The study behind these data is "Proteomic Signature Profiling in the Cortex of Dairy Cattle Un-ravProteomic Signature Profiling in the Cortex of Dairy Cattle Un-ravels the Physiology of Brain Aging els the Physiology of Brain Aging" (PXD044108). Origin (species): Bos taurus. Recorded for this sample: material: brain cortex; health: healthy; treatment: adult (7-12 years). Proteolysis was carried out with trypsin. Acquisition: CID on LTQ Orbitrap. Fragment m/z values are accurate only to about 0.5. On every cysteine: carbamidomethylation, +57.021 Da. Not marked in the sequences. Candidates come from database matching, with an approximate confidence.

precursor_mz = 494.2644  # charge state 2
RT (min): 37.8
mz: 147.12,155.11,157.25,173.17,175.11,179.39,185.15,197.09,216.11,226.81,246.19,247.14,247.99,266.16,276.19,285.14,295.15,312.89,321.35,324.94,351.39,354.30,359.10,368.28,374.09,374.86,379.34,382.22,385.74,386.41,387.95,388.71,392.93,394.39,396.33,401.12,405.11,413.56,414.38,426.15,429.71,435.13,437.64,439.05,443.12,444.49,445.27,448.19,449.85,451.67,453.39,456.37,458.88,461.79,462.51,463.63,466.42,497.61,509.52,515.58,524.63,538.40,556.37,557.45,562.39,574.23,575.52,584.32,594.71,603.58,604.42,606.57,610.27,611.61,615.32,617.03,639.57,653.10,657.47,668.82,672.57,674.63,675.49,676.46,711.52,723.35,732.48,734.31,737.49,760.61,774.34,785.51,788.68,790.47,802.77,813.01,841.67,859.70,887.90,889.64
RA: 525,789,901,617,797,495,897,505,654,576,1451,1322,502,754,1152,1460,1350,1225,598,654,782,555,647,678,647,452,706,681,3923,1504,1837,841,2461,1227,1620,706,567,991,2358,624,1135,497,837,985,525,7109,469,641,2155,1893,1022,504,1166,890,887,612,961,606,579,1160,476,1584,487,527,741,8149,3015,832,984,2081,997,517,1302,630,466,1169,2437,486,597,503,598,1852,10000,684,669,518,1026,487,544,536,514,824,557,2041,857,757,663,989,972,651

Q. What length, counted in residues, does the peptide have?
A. The peptide has 10 residues.

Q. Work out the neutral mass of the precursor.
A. 986.514 Da, the result of (m/z minus 1.00728) times 2.

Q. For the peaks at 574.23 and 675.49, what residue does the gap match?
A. The gap is 101.26, which matches threonine (T), residue mass 101.05.

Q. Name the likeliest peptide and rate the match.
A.
- AGAITSTPNR: near certain

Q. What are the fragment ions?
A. 675.49 y_6, 574.23 y_5, 385.74 y_7-H2O++, 414.38 b_5, 396.33 b_5-H2O, 285.14 a_4, 295.15 b_4-H2O, 458.88 y_9++, 584.32 b_7-H2O, 175.11 y_1, 676.46 y_6 M+1, 368.28 y_3-H2O, 556.37 y_5-H2O

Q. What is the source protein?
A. Protein phosphatase, Mg2+/Mn2+ dependent 1H (PPM1H, A0AAA9S7P9), residues 107 to 116.

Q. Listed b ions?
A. b5.